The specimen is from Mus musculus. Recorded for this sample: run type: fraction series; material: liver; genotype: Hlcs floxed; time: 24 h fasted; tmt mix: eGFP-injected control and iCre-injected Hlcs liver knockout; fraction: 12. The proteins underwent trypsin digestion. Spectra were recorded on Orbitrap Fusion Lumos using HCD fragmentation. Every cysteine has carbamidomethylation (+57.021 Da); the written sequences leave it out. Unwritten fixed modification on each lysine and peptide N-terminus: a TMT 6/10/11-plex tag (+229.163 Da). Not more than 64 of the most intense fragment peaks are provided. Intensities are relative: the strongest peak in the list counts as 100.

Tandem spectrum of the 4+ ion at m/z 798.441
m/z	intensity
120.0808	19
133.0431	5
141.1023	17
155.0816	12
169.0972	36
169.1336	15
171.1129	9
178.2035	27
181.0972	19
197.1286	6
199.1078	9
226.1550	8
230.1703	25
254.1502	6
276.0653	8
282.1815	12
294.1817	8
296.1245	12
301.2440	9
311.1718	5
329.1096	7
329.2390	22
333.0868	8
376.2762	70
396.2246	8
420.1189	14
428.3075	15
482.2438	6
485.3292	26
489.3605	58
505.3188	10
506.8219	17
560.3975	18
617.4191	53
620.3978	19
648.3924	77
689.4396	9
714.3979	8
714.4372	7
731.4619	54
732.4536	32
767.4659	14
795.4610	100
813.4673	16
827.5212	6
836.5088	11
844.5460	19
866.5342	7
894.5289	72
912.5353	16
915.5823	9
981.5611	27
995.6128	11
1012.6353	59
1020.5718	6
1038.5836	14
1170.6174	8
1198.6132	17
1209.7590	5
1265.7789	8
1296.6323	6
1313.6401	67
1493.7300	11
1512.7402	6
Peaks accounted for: 120.0808 (imm(F)), 133.0431 (imm(C(cam))), 141.1023 (PA-CO internal), 155.0816 (GP internal), 169.0972 (PA internal), 169.1336 (PV-CO internal), 171.1129 (GI internal), 181.0972 (PT-H2O internal), 197.1286 (PV internal), 199.1078 (PT internal), 230.1703 (tag ion), 254.1502 (GPV internal), 276.0653 (CD internal), 282.1815 (PAI internal), 294.1817 (PVP internal), 301.2440 (a1), 329.2390 (b1), 333.0868 (GCD internal), 376.2762 (y1), 396.2246 (PAIN internal), 420.1189 (SGCD internal), 428.3075 (b2), 485.3292 (b3), 489.3605 (y2), 506.8219 (y8²⁺), 560.3975 (y3), 617.4191 (y4), 620.3978 (a4), 648.3924 (b4), 714.4372 (y5-NH3), 731.4619 (y5), 767.4659 (a5), 795.4610 (b5), 827.5212 (y6-NH3), 844.5460 (y6), 866.5342 (a6), 894.5289 (b6), 915.5823 (y7), 981.5611 (b7), 995.6128 (y8-NH3), 1012.6353 (y8), 1020.5718 (b8-H2O), 1038.5836 (b8), 1170.6174 (a9), 1198.6132 (b9), 1265.7789 (y11), 1313.6401 (b10), 1493.7300 (b12-H2O)
Candidates, best first: {"VVGYFVSGCDPTIMGIGPVPAINGALK": "very strong, 99%"}
Molecular formula: C140[13C]8H238N32[15N]2O39S2 | Theoretical neutral mass: 3189.7336 Da | Intensity explained: 86% | Backbone bonds with an ion: 19 of 26 | Source protein: 3-ketoacyl-CoA thiolase, mitochondrial (Acaa2, Q8BWT1) | Residues whose order the peaks leave open: P11-I16, G17-V19
Probable second peptide in the scan: LNAGEVVIGDGGFVFALEK, charge 3, m/z 798.45; its peaks: 505.3188 (y2), 689.4396 (y4), 714.3979 (b5), 813.4673 (b6), 836.5088 (y5), 912.5353 (b7)